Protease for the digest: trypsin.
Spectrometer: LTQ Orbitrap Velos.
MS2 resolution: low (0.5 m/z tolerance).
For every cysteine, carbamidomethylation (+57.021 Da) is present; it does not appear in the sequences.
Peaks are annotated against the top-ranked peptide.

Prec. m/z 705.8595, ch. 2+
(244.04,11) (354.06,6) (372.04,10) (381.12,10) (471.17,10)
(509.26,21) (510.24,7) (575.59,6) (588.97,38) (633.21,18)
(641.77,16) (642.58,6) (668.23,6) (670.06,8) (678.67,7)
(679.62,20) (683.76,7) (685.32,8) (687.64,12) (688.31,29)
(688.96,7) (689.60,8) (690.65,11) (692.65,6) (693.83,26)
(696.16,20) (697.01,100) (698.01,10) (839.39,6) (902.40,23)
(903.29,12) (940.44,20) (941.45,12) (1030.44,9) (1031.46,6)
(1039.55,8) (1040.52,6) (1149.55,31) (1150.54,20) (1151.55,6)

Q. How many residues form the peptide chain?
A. Peptide length = 12 residues.

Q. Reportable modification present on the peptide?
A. Modifications to report: none.

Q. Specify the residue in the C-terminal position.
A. Lysine (K).

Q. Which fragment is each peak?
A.
244.04 → y2 +PK
381.12 → y3 +H
509.26 → y4 +K
839.39 → y7 +NTD
940.44 → y8 +T
1039.55 → y9 +V
588.97 → y10²⁺ +H
372.04 → b3 +FSH
471.17 → b4 +V
902.40 → b8
1030.44 → b9 +K
354.06 → b3-H2O
668.23 → b6-H2O
1149.55 → b10-H2O
697.01 → parent-H2O²⁺
510.24 → y4 isotope
903.29 → b8 isotope
941.45 → y8 isotope
1031.46 → b9 isotope
1040.52 → y9 isotope
1150.54 → b10-H2O isotope

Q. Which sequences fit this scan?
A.
1. FSHVTNTDKHPK	very high, 99%

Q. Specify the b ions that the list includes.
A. b3, b4, b8 and b9.

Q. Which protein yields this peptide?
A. C4-dicarboxylate-binding periplasmic protein DctP (dctP, Q9KQR9), residues 33 to 44.

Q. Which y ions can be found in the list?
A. y2, y3, y4, y7, y8, y9 and y10.